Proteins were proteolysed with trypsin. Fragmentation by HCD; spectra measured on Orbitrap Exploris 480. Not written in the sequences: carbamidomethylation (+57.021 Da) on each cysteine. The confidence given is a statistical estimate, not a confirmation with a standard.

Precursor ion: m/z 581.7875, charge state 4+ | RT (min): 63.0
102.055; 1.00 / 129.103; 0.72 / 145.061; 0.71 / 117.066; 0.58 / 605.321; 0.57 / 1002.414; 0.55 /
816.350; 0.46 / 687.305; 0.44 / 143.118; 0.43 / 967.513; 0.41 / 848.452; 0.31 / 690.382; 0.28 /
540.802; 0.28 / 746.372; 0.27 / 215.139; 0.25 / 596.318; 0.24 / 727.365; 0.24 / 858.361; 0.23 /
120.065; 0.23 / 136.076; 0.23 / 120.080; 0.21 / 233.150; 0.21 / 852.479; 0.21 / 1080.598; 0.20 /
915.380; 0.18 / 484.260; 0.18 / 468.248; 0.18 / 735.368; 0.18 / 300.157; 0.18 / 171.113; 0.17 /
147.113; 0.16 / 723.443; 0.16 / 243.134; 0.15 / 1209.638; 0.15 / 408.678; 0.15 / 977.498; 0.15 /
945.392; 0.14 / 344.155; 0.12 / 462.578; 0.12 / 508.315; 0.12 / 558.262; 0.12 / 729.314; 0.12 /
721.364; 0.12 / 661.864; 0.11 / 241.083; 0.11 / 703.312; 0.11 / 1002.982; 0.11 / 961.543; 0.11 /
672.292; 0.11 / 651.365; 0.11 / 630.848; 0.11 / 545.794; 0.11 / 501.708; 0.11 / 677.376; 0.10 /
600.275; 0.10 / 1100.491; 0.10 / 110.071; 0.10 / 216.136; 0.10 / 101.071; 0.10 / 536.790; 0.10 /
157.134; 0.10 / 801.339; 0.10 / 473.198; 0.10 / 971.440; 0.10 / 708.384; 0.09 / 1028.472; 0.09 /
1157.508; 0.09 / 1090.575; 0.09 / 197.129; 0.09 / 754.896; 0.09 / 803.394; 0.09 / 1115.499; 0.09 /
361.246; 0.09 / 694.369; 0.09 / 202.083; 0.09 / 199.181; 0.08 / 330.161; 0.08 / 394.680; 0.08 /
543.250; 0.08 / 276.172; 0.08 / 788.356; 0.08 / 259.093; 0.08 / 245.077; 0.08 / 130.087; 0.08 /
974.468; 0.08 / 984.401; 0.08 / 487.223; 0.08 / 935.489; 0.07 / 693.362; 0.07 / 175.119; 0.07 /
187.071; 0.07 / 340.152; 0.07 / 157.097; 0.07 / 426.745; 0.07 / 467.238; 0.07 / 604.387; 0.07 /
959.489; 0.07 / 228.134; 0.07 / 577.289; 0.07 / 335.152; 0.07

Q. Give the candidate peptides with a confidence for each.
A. SGGERAEEEGIEIDESKFKIT (secure, 99%)

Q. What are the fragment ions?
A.
102.06 y1-H2O+
117.07 a2+
120.07 y1+
120.08 F immonium
143.12 int(GI-CO)
145.06 b2+
171.11 int(GI)
187.07 int(GE)
202.08 b3+
215.14 y2-H2O+
216.14 int(SK)
233.15 y2+
241.08 int(EE-H2O)
243.13 int(IE)
245.08 int(DE)
259.09 int(EE)
276.17 int(KF)
300.16 int(EGI)
335.15 b7-H2O++
344.16 b7++
361.25 y3+
408.68 b8++
426.75 y7++
473.20 b9++
484.26 y8++
487.22 b5+
501.71 b10++
508.32 y4+
540.80 y9++
558.26 b6+
577.29 precursor-H2O++++
596.32 y10-H2O++
605.32 y10++
661.86 y11++
687.31 b7+
690.38 y12++
723.44 y6+
727.37 y19+++
746.37 y20+++
754.90 y13++
788.36 a8+
801.34 b15++
816.35 b8+
852.48 y7+
945.39 b9+
967.51 y8+
984.40 b10-H2O+
1002.41 b10+
1080.60 y9+
1115.50 b11+
1209.64 y10+

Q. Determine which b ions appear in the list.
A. b2, b3, b5, b6, b7, b8, b9, b10, b11 and b15.